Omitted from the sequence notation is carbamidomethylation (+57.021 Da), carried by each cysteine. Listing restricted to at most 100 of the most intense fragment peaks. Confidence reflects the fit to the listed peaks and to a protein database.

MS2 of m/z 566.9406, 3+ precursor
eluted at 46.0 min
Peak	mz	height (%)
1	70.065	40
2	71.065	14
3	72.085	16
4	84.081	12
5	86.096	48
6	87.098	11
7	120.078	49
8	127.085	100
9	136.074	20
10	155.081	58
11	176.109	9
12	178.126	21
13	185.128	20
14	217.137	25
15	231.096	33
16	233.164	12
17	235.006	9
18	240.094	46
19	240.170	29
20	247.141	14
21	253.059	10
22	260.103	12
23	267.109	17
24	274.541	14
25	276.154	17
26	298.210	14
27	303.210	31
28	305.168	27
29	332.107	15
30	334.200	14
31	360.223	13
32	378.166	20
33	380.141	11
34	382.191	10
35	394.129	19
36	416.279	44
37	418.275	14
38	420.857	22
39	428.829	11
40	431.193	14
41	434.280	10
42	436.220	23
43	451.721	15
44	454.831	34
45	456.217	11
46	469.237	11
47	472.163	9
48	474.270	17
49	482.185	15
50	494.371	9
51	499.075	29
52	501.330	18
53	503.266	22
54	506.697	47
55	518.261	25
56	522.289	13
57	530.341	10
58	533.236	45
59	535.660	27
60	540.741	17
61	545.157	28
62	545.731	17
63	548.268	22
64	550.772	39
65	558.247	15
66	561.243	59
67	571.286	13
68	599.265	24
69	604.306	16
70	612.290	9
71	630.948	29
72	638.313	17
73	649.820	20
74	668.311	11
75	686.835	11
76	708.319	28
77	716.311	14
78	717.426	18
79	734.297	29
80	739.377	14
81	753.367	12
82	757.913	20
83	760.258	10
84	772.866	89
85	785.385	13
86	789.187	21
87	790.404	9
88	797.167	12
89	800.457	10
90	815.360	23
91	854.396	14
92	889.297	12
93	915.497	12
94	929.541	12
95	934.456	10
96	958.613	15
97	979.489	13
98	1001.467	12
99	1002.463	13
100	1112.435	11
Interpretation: GPLGNCVFTGDYDRK [0.80] or something unlisted [0.20]
Precursor neutral mass: 1697.800 Da
Peaks accounted for: {"a2": 127.085, "y13²⁺": 772.866, "b2": 155.081, "immonium F": 120.078, "immonium L/I": 86.096, "immonium P": 70.065, "y9²⁺": 550.772, "y2": 303.210, "a3": 240.170, "b6": 599.265, "immonium Y": 136.074, "y12²⁺": 716.311, "y7": 854.396, "y8+i": 1002.463, "immonium K-NH3": 84.081, "y8": 1001.467, "y6": 753.367}

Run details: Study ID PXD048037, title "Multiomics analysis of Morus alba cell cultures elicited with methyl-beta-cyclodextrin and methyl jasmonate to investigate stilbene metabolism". The sample was obtained from Morus alba. Experimental condition: material: suspension culture cells; extract: total protein, phenol extraction, tryptic digest; time: 48 h. The digest was prepared with trypsin. MS2 spectra: CID, acquired on 6550 iFunnel Q-TOF LC/MS.